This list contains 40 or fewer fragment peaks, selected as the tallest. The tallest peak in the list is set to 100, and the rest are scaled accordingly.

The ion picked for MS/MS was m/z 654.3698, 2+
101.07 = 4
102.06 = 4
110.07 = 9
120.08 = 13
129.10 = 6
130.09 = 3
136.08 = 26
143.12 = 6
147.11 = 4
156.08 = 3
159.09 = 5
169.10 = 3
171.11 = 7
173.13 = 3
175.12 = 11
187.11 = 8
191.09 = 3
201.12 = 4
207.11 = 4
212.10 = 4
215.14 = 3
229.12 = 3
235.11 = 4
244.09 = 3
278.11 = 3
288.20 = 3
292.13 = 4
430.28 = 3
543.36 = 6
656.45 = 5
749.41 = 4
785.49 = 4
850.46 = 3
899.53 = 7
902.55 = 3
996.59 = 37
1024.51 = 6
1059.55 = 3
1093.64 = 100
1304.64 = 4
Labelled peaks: 102.06 is immonium E; 175.12 is y(1); 187.11 is a(2); 212.10 is internal-PN; 244.09 is internal-NE; 288.20 is y(2); 430.28 is y(4); 543.36 is y(5); 656.45 is y(6); 785.49 is y(7); 899.53 is y(8); 996.59 is y(9); 1093.64 is y(10)
Call: DVPPNELLAAIR [0.99]
Modified residues: none | Elemental formula: C58H98N16O18 | Calculated monoisotopic mass: 1306.7245 Da | Precursor error: +0.4 ppm | Matched intensity: 58% | Backbone bonds with an ion: 9 of 11 | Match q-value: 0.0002 | Protein match: Transcriptional regulatory protein DegU (degU9, A0ABY3Z0Q8) | Location: 109-120 | Organism: Streptomyces rimosus | Precursor neutral mass: 1306.725 Da

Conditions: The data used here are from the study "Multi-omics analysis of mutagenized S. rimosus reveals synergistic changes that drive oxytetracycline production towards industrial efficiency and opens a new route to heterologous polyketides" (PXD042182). Species sampled: Streptomyces rimosus subsp. rimosus. The proteins were cleaved with trypsin. Data were collected on Q Exactive HF. The peak lists were processed by MaxQuant, which moves fragments of known charge to their 1+ m/z.